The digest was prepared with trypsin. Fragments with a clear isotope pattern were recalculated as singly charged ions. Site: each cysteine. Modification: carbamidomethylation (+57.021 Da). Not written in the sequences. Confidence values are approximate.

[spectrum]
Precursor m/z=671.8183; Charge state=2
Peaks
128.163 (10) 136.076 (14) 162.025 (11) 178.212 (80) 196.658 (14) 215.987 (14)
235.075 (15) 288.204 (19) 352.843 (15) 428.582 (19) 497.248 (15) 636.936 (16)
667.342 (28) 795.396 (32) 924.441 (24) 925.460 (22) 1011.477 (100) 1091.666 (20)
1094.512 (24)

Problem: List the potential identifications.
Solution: LAM[Oxidation]SEQSYELR - very strong

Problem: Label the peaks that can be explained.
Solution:
* 288.204 = y2
* 667.342 = y5
* 795.396 = y6
* 924.441 = y7
* 1011.477 = y8
* 1094.512 = y9-CH4SO
* 235.075 = internal M[Oxidation]S
* 136.076 = immonium Y